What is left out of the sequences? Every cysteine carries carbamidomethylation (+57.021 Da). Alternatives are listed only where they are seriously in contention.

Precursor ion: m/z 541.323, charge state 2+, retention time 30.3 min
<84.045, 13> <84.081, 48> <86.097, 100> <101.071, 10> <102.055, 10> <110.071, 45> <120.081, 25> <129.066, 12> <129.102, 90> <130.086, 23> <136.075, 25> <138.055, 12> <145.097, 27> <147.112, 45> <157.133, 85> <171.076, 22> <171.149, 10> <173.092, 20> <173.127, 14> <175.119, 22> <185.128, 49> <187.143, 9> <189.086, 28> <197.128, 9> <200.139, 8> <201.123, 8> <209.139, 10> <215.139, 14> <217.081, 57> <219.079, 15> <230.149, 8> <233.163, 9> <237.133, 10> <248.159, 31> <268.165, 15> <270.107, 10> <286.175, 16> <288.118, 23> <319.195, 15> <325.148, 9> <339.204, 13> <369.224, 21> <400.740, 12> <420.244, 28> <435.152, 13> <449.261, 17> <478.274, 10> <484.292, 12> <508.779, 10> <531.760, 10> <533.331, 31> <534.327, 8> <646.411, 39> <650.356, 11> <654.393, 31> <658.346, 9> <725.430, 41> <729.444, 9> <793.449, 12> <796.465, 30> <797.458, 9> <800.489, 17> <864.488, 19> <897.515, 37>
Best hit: ALTAAGLHVTK
Conf.: almost certain, 99%
Other possibilities: none found
Mods: none; Formula: C48H84N14O14; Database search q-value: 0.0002; Protein match: RRM domain-containing protein (A0A7M7G434); Residues: 187-197; Precursor neutral mass: 1080.631 Da; Order not shown by the fragments: A1-L2, G6-L7, H8-V9
Identified fragments: 86.097 (Imm-L/I), 129.102 (y_1-H2O), 157.133 (a_2), 185.128 (b_2), 84.081 (Imm-K-NH3), 110.071 (Imm-H), 147.112 (y_1), 725.430 (y_7), 897.515 (y_9), 654.393 (y_6), 248.159 (y_2), 796.465 (y_8), 145.097 (int(TA-CO)), 130.086 (y_1-NH3), 173.092 (int(TA)), 449.261 (y_9 2+), 286.175 (b_3), 268.165 (b_3-H2O), 215.139 (int(LT)), 173.127 (int(VT-CO)), 339.204 (b_4-H2O), 129.066 (int(AG)), 484.292 (y_4), 209.139 (int(HV-CO)), 237.133 (int(HV)), 101.071 (int(AG-CO)), 187.143 (int(LT-CO)), 197.128 (int(LT-H2O)), 201.123 (int(VT)), 230.149 (y_2-H2O)
Likely co-fragmented peptide: TDAM(ox)IITATK, 2+, precursor 540.79. Ions: 217.081 (b_2), 288.118 (b_3), 319.195 (y_3), 420.244 (y_4), 435.152 (b_4), 533.331 (y_5), 646.411 (y_6), 793.449 (y_7), 864.488 (y_8)

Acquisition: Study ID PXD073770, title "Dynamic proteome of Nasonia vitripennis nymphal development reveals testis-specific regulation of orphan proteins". Organism of origin: Nasonia vitripennis. Digest: trypsin. The spectra were recorded on Q Exactive HF.